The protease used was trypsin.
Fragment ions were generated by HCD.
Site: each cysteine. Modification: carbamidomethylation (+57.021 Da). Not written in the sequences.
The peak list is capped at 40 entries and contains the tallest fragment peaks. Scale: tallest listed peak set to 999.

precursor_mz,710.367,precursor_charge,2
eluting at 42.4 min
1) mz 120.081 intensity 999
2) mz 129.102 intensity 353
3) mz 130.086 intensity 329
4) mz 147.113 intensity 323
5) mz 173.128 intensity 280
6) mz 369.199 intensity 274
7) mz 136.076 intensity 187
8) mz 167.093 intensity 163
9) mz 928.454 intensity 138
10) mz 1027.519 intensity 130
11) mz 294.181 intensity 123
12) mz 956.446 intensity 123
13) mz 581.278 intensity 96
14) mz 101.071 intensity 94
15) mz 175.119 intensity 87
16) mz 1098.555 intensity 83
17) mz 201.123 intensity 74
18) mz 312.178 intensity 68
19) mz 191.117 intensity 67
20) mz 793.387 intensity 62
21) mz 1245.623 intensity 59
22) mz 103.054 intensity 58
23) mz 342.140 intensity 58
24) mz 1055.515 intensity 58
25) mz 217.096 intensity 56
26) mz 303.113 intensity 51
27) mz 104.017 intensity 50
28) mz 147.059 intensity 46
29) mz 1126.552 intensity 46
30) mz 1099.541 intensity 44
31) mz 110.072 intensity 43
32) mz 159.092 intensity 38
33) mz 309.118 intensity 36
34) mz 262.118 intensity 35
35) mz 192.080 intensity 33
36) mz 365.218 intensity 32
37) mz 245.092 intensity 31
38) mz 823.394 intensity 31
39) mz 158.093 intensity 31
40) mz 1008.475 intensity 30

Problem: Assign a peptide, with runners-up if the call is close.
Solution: SLSDRFSYVAFK
Confidence: 0.99

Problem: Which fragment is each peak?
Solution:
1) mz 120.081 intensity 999 [imm. F]
2) mz 129.102 intensity 353 [y1-H2O]
3) mz 130.086 intensity 329 [y1-NH3]
4) mz 147.113 intensity 323 [y1]
5) mz 173.128 intensity 280 [a2]
6) mz 369.199 intensity 274 [?]
7) mz 136.076 intensity 187 [imm. Y]
8) mz 167.093 intensity 163 [?]
9) mz 928.454 intensity 138 [a8]
10) mz 1027.519 intensity 130 [a9]
11) mz 294.181 intensity 123 [y2]
12) mz 956.446 intensity 123 [b8]
13) mz 581.278 intensity 96 [?]
14) mz 101.071 intensity 94 [?]
15) mz 175.119 intensity 87 [?]
16) mz 1098.555 intensity 83 [a10]
17) mz 201.123 intensity 74 [b2]
18) mz 312.178 intensity 68 [?]
19) mz 191.117 intensity 67 [?]
20) mz 793.387 intensity 62 [b7]
21) mz 1245.623 intensity 59 [?]
22) mz 103.054 intensity 58 [?]
23) mz 342.140 intensity 58 [?]
24) mz 1055.515 intensity 58 [b9]
25) mz 217.096 intensity 56 [?]
26) mz 303.113 intensity 51 [?]
27) mz 104.017 intensity 50 [?]
28) mz 147.059 intensity 46 [?]
29) mz 1126.552 intensity 46 [b10]
30) mz 1099.541 intensity 44 [?]
31) mz 110.072 intensity 43 [?]
32) mz 159.092 intensity 38 [?]
33) mz 309.118 intensity 36 [?]
34) mz 262.118 intensity 35 [?]
35) mz 192.080 intensity 33 [?]
36) mz 365.218 intensity 32 [y3]
37) mz 245.092 intensity 31 [?]
38) mz 823.394 intensity 31 [?]
39) mz 158.093 intensity 31 [?]
40) mz 1008.475 intensity 30 [?]